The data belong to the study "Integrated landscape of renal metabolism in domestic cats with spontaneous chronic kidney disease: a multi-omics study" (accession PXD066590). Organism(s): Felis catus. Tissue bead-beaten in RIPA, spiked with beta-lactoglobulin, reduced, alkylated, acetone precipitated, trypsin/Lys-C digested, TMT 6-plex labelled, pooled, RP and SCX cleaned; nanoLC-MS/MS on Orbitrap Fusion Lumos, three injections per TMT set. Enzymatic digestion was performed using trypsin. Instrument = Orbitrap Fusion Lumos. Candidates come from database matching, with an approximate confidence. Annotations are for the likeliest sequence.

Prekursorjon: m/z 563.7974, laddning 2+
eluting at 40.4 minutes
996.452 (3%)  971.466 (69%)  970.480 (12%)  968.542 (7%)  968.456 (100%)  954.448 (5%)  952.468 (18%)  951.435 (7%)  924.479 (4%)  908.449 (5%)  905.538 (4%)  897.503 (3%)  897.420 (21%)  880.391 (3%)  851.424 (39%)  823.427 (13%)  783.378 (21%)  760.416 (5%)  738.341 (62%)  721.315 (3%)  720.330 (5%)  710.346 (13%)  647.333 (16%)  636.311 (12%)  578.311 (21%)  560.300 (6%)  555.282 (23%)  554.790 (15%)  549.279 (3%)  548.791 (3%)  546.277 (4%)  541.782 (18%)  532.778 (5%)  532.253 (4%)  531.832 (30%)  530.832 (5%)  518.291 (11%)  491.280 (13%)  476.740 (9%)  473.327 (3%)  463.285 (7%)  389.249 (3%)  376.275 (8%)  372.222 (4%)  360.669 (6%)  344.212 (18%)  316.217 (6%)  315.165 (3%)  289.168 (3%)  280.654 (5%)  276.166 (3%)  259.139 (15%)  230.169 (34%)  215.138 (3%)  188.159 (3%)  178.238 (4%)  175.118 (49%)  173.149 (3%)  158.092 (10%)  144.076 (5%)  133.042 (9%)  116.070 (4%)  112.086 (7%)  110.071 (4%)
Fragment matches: 175.118: y(1)+, 276.166: y(2)+, 389.249: y(3)+, 549.279: y(4)+, 636.311: y(5)+, 783.378: y(6)+, 344.212: b(1)+, 491.280: b(2)+, 578.311: b(3)+, 738.341: b(4)+, 851.424: b(5)+, 952.468: b(6)+, 158.092: y(1)-NH3+, 259.139: y(2)-NH3+, 372.222: y(3)-NH3+, 532.253: y(4)-NH3+, 560.300: b(3)-H2O+, 720.330: b(4)-H2O+, 721.315: b(4)-NH3+, 316.217: a(1)+, 463.285: a(2)+, 710.346: a(4)+, 823.427: a(5)+, 924.479: a(6)+, 554.790: precursor-H2O++, 555.282: precursor-NH3++, 215.138: int LT, 112.086: Imm-R-NH3, 133.042: Imm-C(cam), 230.169: whole tag
Best candidate: [TMT6plex]-NFSC[Carbamidomethyl]LTR (almost certain)
Modified residues: a TMT 6/10/11-plex tag on the N-terminus and carbamidomethylation on C4
Formula: C45[13C]4H80N13[15N]O14S
Explained intensity: 53%
Source protein: Malate dehydrogenase, cytoplasmic (MDH1, Q7YRU4)
Protein positions: 151-157
Species: Felis catus
Observed mass: 1125.580 Da
Cleavage: one end was not made by the enzyme
Residues the ladder does not order: none